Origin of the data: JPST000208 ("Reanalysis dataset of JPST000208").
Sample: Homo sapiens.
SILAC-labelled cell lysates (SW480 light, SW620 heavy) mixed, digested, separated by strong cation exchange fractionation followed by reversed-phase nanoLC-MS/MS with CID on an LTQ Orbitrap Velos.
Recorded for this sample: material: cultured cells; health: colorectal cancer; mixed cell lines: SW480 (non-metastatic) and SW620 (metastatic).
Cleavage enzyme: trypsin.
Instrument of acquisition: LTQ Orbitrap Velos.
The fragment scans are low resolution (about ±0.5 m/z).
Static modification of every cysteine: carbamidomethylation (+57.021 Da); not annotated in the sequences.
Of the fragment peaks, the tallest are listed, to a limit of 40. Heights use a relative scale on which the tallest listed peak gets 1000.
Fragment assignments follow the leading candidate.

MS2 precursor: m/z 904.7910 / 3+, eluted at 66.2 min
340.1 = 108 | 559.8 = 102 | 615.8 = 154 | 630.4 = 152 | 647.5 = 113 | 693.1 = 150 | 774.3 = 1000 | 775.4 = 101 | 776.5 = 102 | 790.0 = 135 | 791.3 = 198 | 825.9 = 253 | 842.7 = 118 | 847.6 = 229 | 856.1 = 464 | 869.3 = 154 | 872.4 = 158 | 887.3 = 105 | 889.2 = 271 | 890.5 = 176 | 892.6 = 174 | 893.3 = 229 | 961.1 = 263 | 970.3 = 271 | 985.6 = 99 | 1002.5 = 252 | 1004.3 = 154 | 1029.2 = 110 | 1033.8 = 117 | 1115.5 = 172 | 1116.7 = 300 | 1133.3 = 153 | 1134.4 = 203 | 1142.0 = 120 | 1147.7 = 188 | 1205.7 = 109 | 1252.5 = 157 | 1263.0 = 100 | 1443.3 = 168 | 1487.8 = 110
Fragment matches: 630.4 y5 | 774.3 y7 | 889.2 y8 | 1002.5 y9 | 1115.5 y10 | 1252.5 y11 | 1004.3 b9 | 1133.3 b10 | 856.1 b15^2 | 970.3 b17^2 | 872.4 y8-17 | 1147.7 y21-18^2 | 775.4 y7 M+1
ID: ERDSASFNPELLTHILDGSPEKTR (fairly high)
Elemental formula: C116H186N34O41
Calculated monoisotopic mass: 2711.3515 Da
Precursor mass error: -0.1 ppm
Share of listed intensity explained: 45%
Backbone bonds with an ion: 8 of 23
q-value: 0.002
Observed mass: 2711.351 Da
Order taken from the database: E1-P9, L11-T13, G18-S19, P20-R24